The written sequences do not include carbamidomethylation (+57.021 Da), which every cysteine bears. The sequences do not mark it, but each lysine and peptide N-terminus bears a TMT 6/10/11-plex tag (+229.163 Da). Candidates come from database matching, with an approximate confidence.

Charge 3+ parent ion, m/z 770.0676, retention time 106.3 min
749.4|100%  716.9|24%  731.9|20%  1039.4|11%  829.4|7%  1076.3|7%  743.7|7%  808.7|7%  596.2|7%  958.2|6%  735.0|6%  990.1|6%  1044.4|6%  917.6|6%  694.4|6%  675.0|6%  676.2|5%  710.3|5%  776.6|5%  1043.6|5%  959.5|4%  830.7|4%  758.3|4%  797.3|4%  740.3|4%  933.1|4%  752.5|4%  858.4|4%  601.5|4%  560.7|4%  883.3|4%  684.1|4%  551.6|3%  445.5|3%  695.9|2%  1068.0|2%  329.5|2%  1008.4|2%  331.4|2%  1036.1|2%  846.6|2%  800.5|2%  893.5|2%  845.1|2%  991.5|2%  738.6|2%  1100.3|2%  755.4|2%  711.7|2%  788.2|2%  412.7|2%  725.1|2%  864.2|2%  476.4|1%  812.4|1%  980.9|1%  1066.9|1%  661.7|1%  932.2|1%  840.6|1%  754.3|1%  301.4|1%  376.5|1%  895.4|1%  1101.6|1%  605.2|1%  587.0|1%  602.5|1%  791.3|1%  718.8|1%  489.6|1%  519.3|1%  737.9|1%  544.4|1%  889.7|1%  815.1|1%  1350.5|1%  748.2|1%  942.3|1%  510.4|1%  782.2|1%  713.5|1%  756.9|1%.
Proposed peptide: M(+15.99)VSM(+15.99)PQTTAGTILDGVNVGR
Confidence: 90%
PTMs: oxidation on M1 and oxidation on M4; Formula: C93[13C]4H167N26[15N]O33S2; Intensity explained: 9%; Bonds covered: 5 of 19; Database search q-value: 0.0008
Labelled peaks: 684.1 -> b11 2+, 710.3 -> b4, 740.3 -> b12 2+, 829.4 -> y8, 1039.4 -> b18 2+, 1043.6 -> y10

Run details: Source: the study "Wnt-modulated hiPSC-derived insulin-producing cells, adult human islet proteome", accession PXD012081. Derived from Homo sapiens. The sample: run type: fraction series; material: hiPSC-derived pancreatic endocrine cells and adult pancreatic islets (mixed in TMT pool); extract: basic pH reversed-phase peptide fraction. Digestion was done with trypsin. The mass spectrometer used was Orbitrap Fusion, with CID as the fragmentation method. The fragment scans are low resolution (about ±0.5 m/z).